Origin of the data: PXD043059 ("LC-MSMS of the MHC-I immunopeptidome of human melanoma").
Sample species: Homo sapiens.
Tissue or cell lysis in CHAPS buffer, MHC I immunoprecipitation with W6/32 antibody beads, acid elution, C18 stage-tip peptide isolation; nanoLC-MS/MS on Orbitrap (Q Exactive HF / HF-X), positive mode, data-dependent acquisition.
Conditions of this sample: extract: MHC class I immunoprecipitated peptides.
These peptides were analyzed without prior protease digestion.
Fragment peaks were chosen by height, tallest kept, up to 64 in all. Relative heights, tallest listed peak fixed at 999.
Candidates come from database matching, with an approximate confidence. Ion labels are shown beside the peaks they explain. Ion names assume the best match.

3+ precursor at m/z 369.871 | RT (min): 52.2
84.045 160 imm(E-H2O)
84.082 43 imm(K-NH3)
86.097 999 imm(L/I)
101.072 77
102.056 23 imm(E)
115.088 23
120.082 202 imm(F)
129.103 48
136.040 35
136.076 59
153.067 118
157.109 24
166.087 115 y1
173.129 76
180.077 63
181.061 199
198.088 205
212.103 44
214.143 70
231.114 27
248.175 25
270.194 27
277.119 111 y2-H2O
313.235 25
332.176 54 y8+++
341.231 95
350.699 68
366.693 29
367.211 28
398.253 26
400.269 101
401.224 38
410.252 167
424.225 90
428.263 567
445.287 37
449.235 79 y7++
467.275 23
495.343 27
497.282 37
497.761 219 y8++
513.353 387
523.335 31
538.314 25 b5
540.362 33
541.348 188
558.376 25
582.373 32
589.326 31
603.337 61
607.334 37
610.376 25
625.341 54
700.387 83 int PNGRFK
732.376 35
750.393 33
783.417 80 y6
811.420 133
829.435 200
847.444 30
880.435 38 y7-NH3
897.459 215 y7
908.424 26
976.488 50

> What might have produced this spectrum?
* LPNGRFKEF, 0.99